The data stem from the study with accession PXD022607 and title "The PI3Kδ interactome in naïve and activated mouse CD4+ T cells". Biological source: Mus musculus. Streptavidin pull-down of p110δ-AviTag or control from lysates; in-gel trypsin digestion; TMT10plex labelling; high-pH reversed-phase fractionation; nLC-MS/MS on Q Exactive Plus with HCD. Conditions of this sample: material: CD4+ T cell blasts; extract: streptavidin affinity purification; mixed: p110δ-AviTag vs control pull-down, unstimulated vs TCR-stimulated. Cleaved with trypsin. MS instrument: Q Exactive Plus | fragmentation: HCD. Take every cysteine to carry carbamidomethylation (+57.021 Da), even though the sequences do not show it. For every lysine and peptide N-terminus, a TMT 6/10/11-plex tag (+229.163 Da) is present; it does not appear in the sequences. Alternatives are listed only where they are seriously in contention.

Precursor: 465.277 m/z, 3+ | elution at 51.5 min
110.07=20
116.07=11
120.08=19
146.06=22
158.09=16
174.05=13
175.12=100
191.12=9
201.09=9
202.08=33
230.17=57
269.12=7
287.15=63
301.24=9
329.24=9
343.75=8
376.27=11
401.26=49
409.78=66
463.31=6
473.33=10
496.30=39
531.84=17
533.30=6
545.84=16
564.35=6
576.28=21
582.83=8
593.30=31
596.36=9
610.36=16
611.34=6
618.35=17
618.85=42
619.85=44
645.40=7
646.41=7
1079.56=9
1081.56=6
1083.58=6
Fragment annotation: 158.09: y1-NH3 | 175.12: y1 | 230.17: intact tag | 301.24: a1 | 329.24: b1 | 343.75: b2++ | 401.26: b3++ | 496.30: b4++ | 533.30: y6++ | 545.84: b5++ | 576.28: y4-NH3 | 593.30: y4 | 610.36: b6++
Proposed peptides:
1. VKDW(kyn)VER (90%)
Mods: oxidation to kynurenine on W4; Elemental formula: C57[13C]8H106N14[15N]2O17; Theoretical neutral mass: 1392.8131 Da; Explained intensity: 44%; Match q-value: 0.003; From protein: Acetyl-CoA carboxylase 1 (Acaca, Q5SWU9); Location: 877-883; Species: Mus musculus; Stretches of unproven order: none